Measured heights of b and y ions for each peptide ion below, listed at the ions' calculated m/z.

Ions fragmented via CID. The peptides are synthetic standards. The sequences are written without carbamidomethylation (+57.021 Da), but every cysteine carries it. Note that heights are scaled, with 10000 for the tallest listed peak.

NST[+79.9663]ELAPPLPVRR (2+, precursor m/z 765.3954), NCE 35
#1 369.243	200 <y6²⁺>
#2 417.769	1600 <y7²⁺>
#3 453.288	800 <y8²⁺>
#4 509.830	1000 <y9²⁺>
#5 512.139	200 <b4>
#6 527.341	900 <y4>
#7 574.351	2600 <y10²⁺>
#8 625.223	200 <b5>
#9 640.425	100 <y5>
#10 664.858	300 <y11²⁺>
#11 678.340	300 <b12²⁺>
#12 696.260	500 <b6>
#13 708.374	10000 <y12²⁺>
#14 737.478	600 <y6>
#15 834.531	3601 <y7>
#16 905.568	400 <y8>
#17 1003.450	400 <b9>
#18 1355.672	100 <b12>

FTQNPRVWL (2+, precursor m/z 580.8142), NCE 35
#1 249.123	700 <b2>
#2 318.181	1100 <y2>
#3 335.705	400 <y5²⁺>
#4 377.182	500 <b3>
#5 417.250	300 <y3>
#6 422.227	100 <b7²⁺>
#7 456.756	1700 <y7²⁺>
#8 491.225	1801 <b4>
#9 507.280	1300 <y8²⁺>
#10 515.267	10000 <b8²⁺>
#11 573.351	200 <y4>
#12 670.404	3701 <y5>
#13 744.379	600 <b6>
#14 784.446	2700 <y6>
#15 843.447	1500 <b7>
#16 912.505	1700 <y7>
#17 1013.553	200 <y8>
#18 1029.526	500 <b8>

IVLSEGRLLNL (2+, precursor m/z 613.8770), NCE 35
#1 213.160	1500 <b2>
#2 246.145	2800 <y2>
#3 326.244	1000 <b3>
#4 359.229	800 <y3>
#5 413.276	500 <b4>
#6 434.766	300 <b8²⁺>
#7 451.259	200 <y8²⁺>
#8 472.313	800 <y4>
#9 491.308	600 <b9²⁺>
#10 507.801	4800 <y9²⁺>
#11 542.318	1500 <b5>
#12 548.330	5898 <b10²⁺>
#13 557.335	4299 <y10²⁺>
#14 599.340	800 <b6>
#15 628.414	400 <y5>
#16 685.436	3000 <y6>
#17 755.441	1200 <b7>
#18 814.478	1801 <y7>
#19 868.525	2200 <b8>
#20 901.510	3899 <y8>
#21 981.609	10000 <b9>
#22 1014.594	5098 <y9>
#23 1095.652	400 <b10>
#24 1113.663	800 <y10>

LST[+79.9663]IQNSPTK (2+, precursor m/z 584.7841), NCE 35
#1 201.123	700 <b2>
#2 248.160	200 <y2>
#3 337.677	1000 <y6²⁺>
#4 345.213	2100 <y3>
#5 382.137	1400 <b3>
#6 394.219	900 <y7²⁺>
#7 432.245	2500 <y4>
#8 484.726	800 <y8²⁺>
#9 495.221	1801 <b4>
#10 528.242	1300 <y9²⁺>
#11 546.288	3601 <y5>
#12 623.280	600 <b5>
#13 674.347	10000 <y6>
#14 737.323	600 <b6>
#15 787.431	2300 <y7>
#16 824.355	400 <b7>
#17 968.445	2000 <y8>
#18 1022.455	400 <b9>
#19 1055.477	600 <y9>

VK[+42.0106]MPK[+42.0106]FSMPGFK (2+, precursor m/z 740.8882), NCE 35
#1 270.181	3301 <b2>
#2 351.203	200 <y3>
#3 401.222	3501 <b3>
#4 448.255	2400 <y4>
#5 492.255	100 <y8²⁺>
#6 540.781	800 <y9²⁺>
#7 579.296	400 <y5>
#8 606.301	1600 <y10²⁺>
#9 666.328	1100 <y6>
#10 667.835	300 <b11²⁺>
#11 668.380	500 <b5>
#12 691.354	300 <y11²⁺>
#13 813.396	700 <y7>
#14 815.448	600 <b6>
#15 902.480	300 <b7>
#16 983.502	100 <y8>
#17 1033.521	1600 <b8>
#18 1080.555	10000 <y9>
#19 1211.595	5498 <y10>
#20 1334.664	400 <b11>

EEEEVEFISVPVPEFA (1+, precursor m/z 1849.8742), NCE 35
#1 517.178	444 <b4>
#2 616.246	889 <b5>
#3 659.340	5776 <y6>
#4 745.289	1333 <b6>
#5 758.408	1555 <y7>
#6 845.440	2222 <y8>
#7 892.357	1555 <b7>
#8 958.524	667 <y9>
#9 1005.441	10000 <b8>
#10 1092.473	2000 <b9>
#11 1105.593	667 <y10>
#12 1191.542	9331 <b10>
#13 1288.594	222 <b11>
#14 1387.663	1555 <b12>
#15 1613.758	444 <b14>
#16 1760.827	667 <b15>

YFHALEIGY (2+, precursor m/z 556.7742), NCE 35
#1 182.081	2400 <y1>
#2 239.103	5400 <y2>
#3 311.139	100 <b2>
#4 352.187	2100 <y3>
#5 437.727	300 <b7²⁺>
#6 448.198	500 <b3>
#7 466.237	1500 <b8²⁺>
#8 481.229	1000 <y4>
#9 519.235	400 <b4>
#10 594.313	200 <y5>
#11 632.319	2200 <b5>
#12 665.350	200 <y6>
#13 761.362	4500 <b6>
#14 802.409	300 <y7>
#15 874.446	10000 <b7>
#16 931.467	5801 <b8>
#17 949.478	200 <y8>

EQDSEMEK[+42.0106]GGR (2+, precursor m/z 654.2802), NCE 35
#1 232.140	900 <y2>
#2 258.108	400 <b2>
#3 289.162	7900 <y3>
#4 373.135	200 <b3>
#5 424.700	300 <y7²⁺>
#6 459.267	8599 <y4>
#7 460.167	1200 <b4>
#8 468.216	400 <y8²⁺>
#9 525.730	1300 <y9²⁺>
#10 588.310	8198 <y5>
#11 589.210	1700 <b5>
#12 719.350	10000 <y6>
#13 720.250	2500 <b6>
#14 848.393	3999 <y7>
#15 849.293	1700 <b7>
#16 935.425	2100 <y8>
#17 1019.399	1000 <b8>
#18 1050.452	2900 <y9>
#19 1076.420	200 <b9>
#20 1133.442	300 <b10>

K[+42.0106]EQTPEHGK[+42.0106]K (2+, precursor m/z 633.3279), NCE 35
#1 300.155	2800 <b2>
#2 317.218	900 <y2>
#3 369.201	200 <y6²⁺>
#4 374.240	3401 <y3>
#5 428.214	2000 <b3>
#6 475.222	1200 <b8²⁺>
#7 483.754	500 <y8²⁺>
#8 511.299	3501 <y4>
#9 529.262	3401 <b4>
#10 548.275	200 <y9²⁺>
#11 560.275	2000 <b9²⁺>
#12 626.314	700 <b5>
#13 737.394	10000 <y6>
#14 755.357	1300 <b6>
#15 838.442	3999 <y7>
#16 892.416	2500 <b7>
#17 949.437	3401 <b8>
#18 966.500	3301 <y8>
#19 1095.543	500 <y9>
#20 1119.543	2300 <b9>

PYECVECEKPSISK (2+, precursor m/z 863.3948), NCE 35
#1 261.123	800 <b2>
#2 347.229	500 <y3>
#3 390.166	3301 <b3>
#4 434.261	700 <y4>
#5 531.314	10000 <y5>
#6 550.197	2600 <b4>
#7 588.800	200 <y10²⁺>
#8 646.768	200 <b10²⁺>
#9 649.265	2200 <b5>
#10 659.409	5000 <y6>
#11 668.815	2100 <y11²⁺>
#12 690.284	200 <b11²⁺>
#13 733.337	5698 <y12²⁺>
#14 746.826	400 <b12²⁺>
#15 778.308	3799 <b6>
#16 788.451	1801 <y7>
#17 790.342	1000 <b13²⁺>
#18 814.868	4099 <y13²⁺>
#19 938.338	1600 <b7>
#20 948.482	6201 <y8>
#21 1067.381	5000 <b8>
#22 1077.525	9102 <y9>
#23 1176.593	3401 <y10>
#24 1195.476	6899 <b9>
#25 1292.529	400 <b10>
#26 1336.624	4099 <y11>
#27 1379.561	400 <b11>
#28 1465.666	2000 <y12>
#29 1492.645	2700 <b12>
#30 1579.677	500 <b13>
#31 1628.729	200 <y13>

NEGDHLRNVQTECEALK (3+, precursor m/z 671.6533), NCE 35
#1 230.642	400 <y4²⁺>
#2 244.093	600 <b2>
#3 260.197	200 <y2>
#4 277.104	100 <b5²⁺>
#5 301.114	400 <b3>
#6 310.657	100 <y5²⁺>
#7 331.234	500 <y3>
#8 411.696	400 <b7²⁺>
#9 416.141	400 <b4>
#10 425.702	200 <y7²⁺>
#11 460.277	500 <y4>
#12 468.718	1300 <b8²⁺>
#13 518.252	2200 <b9²⁺>
#14 539.266	100 <y9²⁺>
#15 553.200	600 <b5>
#16 582.281	2600 <b10²⁺>
#17 596.287	300 <y10²⁺>
#18 620.307	1200 <y5>
#19 632.805	1600 <b11²⁺>
#20 697.326	600 <b12²⁺>
#21 730.880	1801 <y12²⁺>
#22 749.350	900 <y6>
#23 777.342	300 <b13²⁺>
#24 799.409	4099 <y13²⁺>
#25 822.385	200 <b7>
#26 841.863	2400 <b14²⁺>
#27 850.398	2700 <y7>
#28 856.923	900 <y14²⁺>
#29 877.382	3101 <b15²⁺>
#30 885.434	10000 <y15²⁺>
#31 933.924	1600 <b16²⁺>
#32 936.428	100 <b8>
#33 949.955	500 <y16²⁺>
#34 978.456	1400 <y8>
#35 1035.497	300 <b9>
#36 1077.525	100 <y9>
#37 1191.567	200 <y10>

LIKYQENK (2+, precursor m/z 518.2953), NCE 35
#1 227.175	1400 <b2>
#2 259.632	100 <y4²⁺>
#3 261.156	1899 <y2>
#4 323.700	800 <b5²⁺>
#5 341.164	400 <y5²⁺>
#6 355.270	600 <b3>
#7 388.221	400 <b6²⁺>
#8 390.198	700 <y3>
#9 405.211	10000 <y6²⁺>
#10 445.243	300 <b7²⁺>
#11 461.753	1899 <y7²⁺>
#12 518.257	200 <y4>
#13 646.392	1200 <b5>
#14 681.320	5200 <y5>
#15 775.435	2700 <b6>
#16 809.415	6401 <y6>
#17 889.478	800 <b7>
#18 922.499	200 <y7>

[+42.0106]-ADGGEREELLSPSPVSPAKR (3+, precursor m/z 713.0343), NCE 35
#1 229.082	100 <b2>
#2 236.156	200 <y4²⁺>
#3 279.672	200 <y5²⁺>
#4 286.103	200 <b3>
#5 314.638	200 <b6²⁺>
#6 343.125	300 <b4>
#7 374.251	100 <y3>
#8 377.732	7002 <y7²⁺>
#9 379.159	500 <b7²⁺>
#10 421.248	1500 <y8²⁺>
#11 443.681	600 <b8²⁺>
#12 469.775	10000 <y9²⁺>
#13 471.304	2700 <y4>
#14 472.167	1000 <b5>
#15 500.223	1200 <b9²⁺>
#16 513.291	5801 <y10²⁺>
#17 556.765	900 <b10²⁺>
#18 558.336	3799 <y5>
#19 569.833	1200 <y11²⁺>
#20 600.281	3401 <b11²⁺>
#21 626.375	1100 <y12²⁺>
#22 628.269	200 <b6>
#23 648.807	100 <b12²⁺>
#24 657.404	1400 <y6>
#25 690.896	300 <y13²⁺>
#26 740.849	100 <b14²⁺>
#27 754.457	8701 <y7>
#28 755.417	3701 <y14²⁺>
#29 757.311	400 <b7>
#30 790.384	100 <b15²⁺>
#31 833.468	100 <y15²⁺>
#32 841.489	3000 <y8>
#33 886.354	3601 <b8>
#34 897.989	200 <y16²⁺>
#35 917.945	200 <b18²⁺>
#36 926.500	100 <y17²⁺>
#37 938.542	9302 <y9>
#38 955.010	300 <y18²⁺>
#39 981.992	400 <b19²⁺>
#40 999.438	7402 <b9>
#41 1025.574	2400 <y10>
#42 1112.522	5098 <b10>
#43 1138.658	300 <y11>
#44 1199.554	7100 <b11>
#45 1383.639	800 <b13>

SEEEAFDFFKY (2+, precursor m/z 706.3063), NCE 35
#1 217.082	1100 <b2>
#2 310.176	5698 <y2>
#3 346.124	1200 <b3>
#4 457.245	3601 <y3>
#5 475.167	1801 <b4>
#6 546.204	3000 <b5>
#7 598.269	1500 <y9²⁺>
#8 604.313	3501 <y4>
#9 615.769	2000 <b10²⁺>
#10 662.790	200 <y10²⁺>
#11 693.273	5601 <b6>
#12 719.340	4399 <y5>
#13 808.300	2800 <b7>
#14 866.408	5098 <y6>
#15 937.445	4500 <y7>
#16 955.368	3201 <b8>
#17 1066.488	2600 <y8>
#18 1102.436	10000 <b9>
#19 1195.531	3301 <y9>
#20 1230.531	4800 <b10>